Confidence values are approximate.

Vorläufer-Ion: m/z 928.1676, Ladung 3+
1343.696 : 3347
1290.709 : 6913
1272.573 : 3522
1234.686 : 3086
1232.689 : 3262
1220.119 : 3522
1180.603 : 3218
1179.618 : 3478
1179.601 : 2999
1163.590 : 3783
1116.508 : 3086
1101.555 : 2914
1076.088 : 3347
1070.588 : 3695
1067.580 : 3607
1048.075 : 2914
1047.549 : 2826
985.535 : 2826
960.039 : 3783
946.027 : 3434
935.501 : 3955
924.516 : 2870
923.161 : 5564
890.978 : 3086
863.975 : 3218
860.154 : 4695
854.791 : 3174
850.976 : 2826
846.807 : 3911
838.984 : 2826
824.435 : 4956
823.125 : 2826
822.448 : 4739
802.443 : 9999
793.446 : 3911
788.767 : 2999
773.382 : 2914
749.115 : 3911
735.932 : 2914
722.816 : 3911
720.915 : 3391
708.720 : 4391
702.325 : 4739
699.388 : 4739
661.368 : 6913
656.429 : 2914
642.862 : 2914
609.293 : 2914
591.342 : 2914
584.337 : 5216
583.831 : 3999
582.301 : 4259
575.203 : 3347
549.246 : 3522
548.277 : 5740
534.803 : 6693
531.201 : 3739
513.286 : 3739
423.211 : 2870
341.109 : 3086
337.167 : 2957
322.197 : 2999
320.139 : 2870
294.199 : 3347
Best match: DEAQSKRGILTLKYPIEHGIITNW (confidence 60%)
Labelled peaks:
1179.618  y10
531.201  b5
720.915  b13++
802.443  b14++
850.976  b15++
1232.689  b22++
890.978  y15-NH3++
793.446  b14-H2O++

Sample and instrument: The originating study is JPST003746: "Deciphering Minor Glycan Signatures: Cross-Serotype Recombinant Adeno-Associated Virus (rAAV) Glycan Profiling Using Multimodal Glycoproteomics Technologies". Sample details: organism: adeno-associated virus (recombinant vector); strain: AAV serotype 5; material: purified recombinant AAV vector preparation. Digestion enzyme: Asp-N. The instrument used was timsTOF fleX MALDI-2.